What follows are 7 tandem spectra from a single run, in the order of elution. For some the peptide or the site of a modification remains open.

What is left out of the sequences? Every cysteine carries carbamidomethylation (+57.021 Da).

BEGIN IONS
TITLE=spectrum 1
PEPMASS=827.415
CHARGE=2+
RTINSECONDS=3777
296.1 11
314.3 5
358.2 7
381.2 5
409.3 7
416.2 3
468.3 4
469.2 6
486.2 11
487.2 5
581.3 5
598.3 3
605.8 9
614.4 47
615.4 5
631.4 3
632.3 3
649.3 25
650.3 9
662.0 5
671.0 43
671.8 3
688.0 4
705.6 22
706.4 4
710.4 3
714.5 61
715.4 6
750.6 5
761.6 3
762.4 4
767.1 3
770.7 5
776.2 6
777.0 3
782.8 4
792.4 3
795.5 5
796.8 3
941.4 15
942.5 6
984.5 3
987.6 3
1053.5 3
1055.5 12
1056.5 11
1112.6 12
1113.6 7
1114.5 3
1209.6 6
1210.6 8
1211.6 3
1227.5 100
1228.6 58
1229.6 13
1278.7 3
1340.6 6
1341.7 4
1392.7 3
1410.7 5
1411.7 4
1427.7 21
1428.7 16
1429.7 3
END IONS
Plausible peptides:
- LISIN(deam)GNEYYQNPK (uncertain, 45%)
- LISINGN(deam)EYYQNPK (uncertain, 45%)
Localization is not certain.
Marked peaks (best match): y3 (358.2), y4 (486.2), y5 (649.3), y7 (941.4), y8 (1055.5), y9 (1112.6), y10 (1227.5), y10^2 (614.4), y11 (1340.6), y11^2 (671.0), y12 (1427.7), y12^2 (714.5), b3 (314.3), b12 (1410.7), y4-H2O (468.3), y4-NH3 (469.2), y5-H2O (631.4), y5-NH3 (632.3), y12-H2O^2 (705.6), b3-H2O (296.1), b4-H2O (409.3), b6-H2O (581.3), b9-H2O (987.6), b11-H2O (1278.7), b12-H2O (1392.7), y5 M+1 (650.3), y7 M+1 (942.5), y9 M+1 (1113.6), y10 M+1 (1228.6), y11 M+1 (1341.7), b12 M+1 (1411.7), y12 M+1 (1428.7)

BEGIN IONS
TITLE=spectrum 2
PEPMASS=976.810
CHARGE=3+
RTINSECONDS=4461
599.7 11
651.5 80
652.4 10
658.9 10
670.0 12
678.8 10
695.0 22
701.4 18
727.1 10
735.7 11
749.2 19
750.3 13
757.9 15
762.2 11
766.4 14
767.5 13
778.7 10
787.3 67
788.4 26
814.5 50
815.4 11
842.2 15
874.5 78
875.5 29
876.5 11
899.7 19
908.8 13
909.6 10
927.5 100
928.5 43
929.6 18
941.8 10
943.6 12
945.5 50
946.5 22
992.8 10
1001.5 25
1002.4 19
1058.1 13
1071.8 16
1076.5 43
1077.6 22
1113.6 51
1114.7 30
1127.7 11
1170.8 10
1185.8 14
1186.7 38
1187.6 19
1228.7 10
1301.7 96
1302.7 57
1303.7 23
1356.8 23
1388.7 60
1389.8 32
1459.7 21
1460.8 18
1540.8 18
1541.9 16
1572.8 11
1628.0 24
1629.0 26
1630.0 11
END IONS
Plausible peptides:
- TEREGQLIWN(deam)QLASPQMASPETSPEK (probable, 85%)
- TEREGQLIWNQ(deam)LASPQMASPETSPEK (outside chance, 10%)
Localization is not certain.
Intensity explained: 72% | Bonds covered: 13 of 25 | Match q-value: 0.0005
Marked peaks (best match): y8 (874.5), y9 (945.5), y10 (1076.5), y12 (1301.7), y12^2 (651.5), y13 (1388.7), y13^2 (695.0), y14 (1459.7), y15 (1572.8), y18^2 (1001.5), y19^2 (1058.1), b6 (701.4), b8 (927.5), b9 (1113.6), b10 (1228.7), b11 (1356.8), b11^2 (678.8), b12^2 (735.7), b13 (1540.8), b14 (1628.0), b14^2 (814.5), b19^2 (1071.8), b8-H2O (909.6), y7 or y15^2 (787.3), b17^2 or y18-H2O^2 (992.8), y8 M+1 (875.5), b8 M+1 (928.5), y9 M+1 (946.5), y10 M+1 (1077.6), y12 M+1 (1302.7), y13 M+1 (1389.8), y14 M+1 (1460.8), b13 M+1 (1541.9), b14 M+1 (1629.0)

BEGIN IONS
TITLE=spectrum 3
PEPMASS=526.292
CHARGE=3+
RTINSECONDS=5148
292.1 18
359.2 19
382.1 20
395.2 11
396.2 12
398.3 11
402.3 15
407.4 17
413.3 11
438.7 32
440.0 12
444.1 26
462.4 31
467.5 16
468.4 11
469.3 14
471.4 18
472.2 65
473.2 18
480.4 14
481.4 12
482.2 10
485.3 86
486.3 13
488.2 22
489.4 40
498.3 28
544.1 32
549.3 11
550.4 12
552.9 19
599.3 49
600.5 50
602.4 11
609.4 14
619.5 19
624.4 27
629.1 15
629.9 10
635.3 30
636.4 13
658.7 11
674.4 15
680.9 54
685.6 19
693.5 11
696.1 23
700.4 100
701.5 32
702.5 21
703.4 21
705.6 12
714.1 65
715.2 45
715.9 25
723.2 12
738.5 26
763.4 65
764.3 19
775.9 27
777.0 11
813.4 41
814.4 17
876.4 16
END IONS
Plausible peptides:
- MGGLIYQLTNPQIK at M+1 (secure, 99%)
Intensity explained: 47% | Bonds covered: 8 of 13 | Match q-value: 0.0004
Marked peaks: y4 (485.3), y5 (599.3), y6 (700.4), y7 (813.4), y7^2 (407.4), y8^2 (471.4), y9^2 (552.9), y10^2 (609.4), b4 (359.2), b5 (472.2), b6 (635.3), b7 (763.4), b7^2 (382.1), b8 (876.4), b8^2 (438.7), b9^2 (489.4), b12^2 (658.7), b5 M+1 (473.2), y4 M+1 (486.3), b6 M+1 (636.4), y6 M+1 (701.5), b7 M+1 (764.3), y7 M+1 (814.4)

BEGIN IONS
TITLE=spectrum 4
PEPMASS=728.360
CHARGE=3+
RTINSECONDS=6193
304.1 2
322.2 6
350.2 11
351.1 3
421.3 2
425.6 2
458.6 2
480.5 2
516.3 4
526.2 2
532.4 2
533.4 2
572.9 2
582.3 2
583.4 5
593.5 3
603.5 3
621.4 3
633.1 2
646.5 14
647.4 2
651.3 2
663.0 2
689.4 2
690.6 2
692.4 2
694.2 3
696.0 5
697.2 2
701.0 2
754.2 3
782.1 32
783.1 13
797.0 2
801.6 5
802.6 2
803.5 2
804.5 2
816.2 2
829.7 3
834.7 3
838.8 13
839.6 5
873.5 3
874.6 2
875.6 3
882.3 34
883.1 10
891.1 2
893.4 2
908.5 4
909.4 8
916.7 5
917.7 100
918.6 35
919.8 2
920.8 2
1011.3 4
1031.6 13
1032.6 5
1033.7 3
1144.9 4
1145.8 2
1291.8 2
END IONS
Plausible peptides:
- YWASLGDVFIN(deam)DAFGTLHR (secure, 99%)
Intensity explained: 62% | Bonds covered: 11 of 18 | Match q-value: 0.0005
Marked peaks: y5 (583.4), y7 (801.6), y8 (916.7), y9 (1031.6), y10^2 (572.9), y11 (1291.8), y11^2 (646.5), y12^2 (696.0), y14^2 (782.1), y15^2 (838.8), y16^2 (882.3), y17^2 (917.7), b2 (350.2), b3 (421.3), b5 (621.4), b5-H2O (603.5), a2 (322.2), b2 M+1 (351.1), y7 M+1 (802.6), y9 M+1 (1032.6)

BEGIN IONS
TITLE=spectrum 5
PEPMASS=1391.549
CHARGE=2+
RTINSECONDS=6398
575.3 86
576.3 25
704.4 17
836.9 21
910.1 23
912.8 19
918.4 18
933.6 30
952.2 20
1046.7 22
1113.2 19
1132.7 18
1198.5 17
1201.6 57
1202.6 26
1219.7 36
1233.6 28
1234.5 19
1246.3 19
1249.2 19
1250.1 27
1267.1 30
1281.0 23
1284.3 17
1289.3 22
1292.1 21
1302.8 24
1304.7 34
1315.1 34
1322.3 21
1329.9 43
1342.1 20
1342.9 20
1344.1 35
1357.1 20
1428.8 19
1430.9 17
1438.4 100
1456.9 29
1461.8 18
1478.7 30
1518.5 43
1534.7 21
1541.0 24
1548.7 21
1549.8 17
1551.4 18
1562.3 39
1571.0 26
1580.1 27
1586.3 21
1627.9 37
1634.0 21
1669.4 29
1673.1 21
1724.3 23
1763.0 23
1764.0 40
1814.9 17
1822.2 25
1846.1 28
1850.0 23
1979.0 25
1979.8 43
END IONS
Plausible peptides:
- NNSQDDEDPFADWDLSDIEPDNDD at M+1 (uncertain, 40%)
Marked peaks: y5 (575.3), y6 (704.4), y10 (1132.7), y13 (1548.7), y17 (1979.0), b8 (918.4), b11 (1233.6), b13 (1534.7), y5 M+1 (576.3), b11 M+1 (1234.5), y13 M+1 (1549.8)

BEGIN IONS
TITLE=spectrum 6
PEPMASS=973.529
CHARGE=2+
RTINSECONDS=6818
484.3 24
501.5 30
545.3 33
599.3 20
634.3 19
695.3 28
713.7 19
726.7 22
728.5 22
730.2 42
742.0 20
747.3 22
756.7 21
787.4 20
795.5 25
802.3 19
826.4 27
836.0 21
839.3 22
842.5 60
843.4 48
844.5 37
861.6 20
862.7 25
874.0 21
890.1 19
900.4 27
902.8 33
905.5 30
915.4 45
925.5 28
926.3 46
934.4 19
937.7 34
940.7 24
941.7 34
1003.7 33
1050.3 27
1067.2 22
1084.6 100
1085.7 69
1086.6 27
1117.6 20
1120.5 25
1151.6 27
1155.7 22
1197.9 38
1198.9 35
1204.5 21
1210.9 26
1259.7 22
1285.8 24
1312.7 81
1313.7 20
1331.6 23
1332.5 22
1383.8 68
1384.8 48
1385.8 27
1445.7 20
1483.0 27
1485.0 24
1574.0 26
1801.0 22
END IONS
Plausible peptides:
- NSNFVADLIENNIQIIK at M+1 (favoured, 75%)
- N(deam)SNFVADLIENNIQIIK (outside chance, 15%)
- NSN(deam)FVADLIENNIQIIK (outside chance, 10%)
Deamidation and a 13C precursor both add about 1 Da.
Marked peaks (best match): y4 (501.5), y6 (728.5), y7 (842.5), y9 (1084.6), y10 (1197.9), y10^2 (599.3), y11 (1312.7), y12 (1383.8), y13 (1483.0), y13^2 (742.0), b8 (861.6), b12 (1331.6), y4-NH3 (484.3), b5-NH3 (545.3), b7-H2O (730.2), y9 M+1 (1085.7), y10 M+1 (1198.9), b12 M+1 (1332.5), y12 M+1 (1384.8)

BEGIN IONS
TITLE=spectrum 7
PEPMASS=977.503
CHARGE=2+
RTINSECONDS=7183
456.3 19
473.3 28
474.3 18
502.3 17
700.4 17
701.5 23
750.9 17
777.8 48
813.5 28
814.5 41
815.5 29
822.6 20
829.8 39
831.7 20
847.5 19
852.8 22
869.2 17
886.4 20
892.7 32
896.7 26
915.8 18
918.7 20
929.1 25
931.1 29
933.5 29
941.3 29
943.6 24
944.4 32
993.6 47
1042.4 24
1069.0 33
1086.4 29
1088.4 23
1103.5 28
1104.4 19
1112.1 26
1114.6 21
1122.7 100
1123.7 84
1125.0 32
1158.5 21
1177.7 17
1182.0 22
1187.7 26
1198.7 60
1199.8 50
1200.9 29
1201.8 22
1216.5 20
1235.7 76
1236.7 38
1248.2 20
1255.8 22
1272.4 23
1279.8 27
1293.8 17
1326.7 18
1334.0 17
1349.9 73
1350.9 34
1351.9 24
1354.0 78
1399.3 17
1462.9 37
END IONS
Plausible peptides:
- QNTFLNLETDFQEILK at M+1 (secure, 99%)
Intensity explained: 37% | Bonds covered: 7 of 15 | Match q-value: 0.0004
Marked peaks: y4 (502.3), y7 (892.7), y8 (993.6), y9 (1122.7), y10 (1235.7), y11 (1349.9), y12 (1462.9), b7 (831.7), b4-H2O (473.3), b6-H2O (700.4), b6-NH3 (701.5), b7-H2O (813.5), b7-NH3 (814.5), b8-NH3 (943.6), y9 M+1 (1123.7), y10 M+1 (1236.7), y11 M+1 (1350.9)

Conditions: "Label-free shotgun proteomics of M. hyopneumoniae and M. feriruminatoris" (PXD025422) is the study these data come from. The study's record names Mesomycoplasma hyopneumoniae 232 and Mycoplasma feriruminatoris. Whole-proteome label-free shotgun comparison of a slow-growing mycoplasma (M. hyopneumoniae) and a fast-growing one (M. feriruminatoris) to study proteome features linked to growth rate. Cells of each species were grown in their own medium, lysed with urea or SDS buffer, with two biological replicates per condition and species. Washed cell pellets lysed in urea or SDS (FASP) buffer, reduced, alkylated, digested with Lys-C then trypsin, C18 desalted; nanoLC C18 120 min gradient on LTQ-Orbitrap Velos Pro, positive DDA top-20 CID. Sample conditions: strain: 232; material: cells; medium: Hayflick medium without glucose with 0.5% sodium pyruvate; time: 48 h growth. The proteins had been digested by trypsin. Instrument used: LTQ Orbitrap Velos. Fragmentation used: CID. MS2 resolution: low (0.5 m/z tolerance).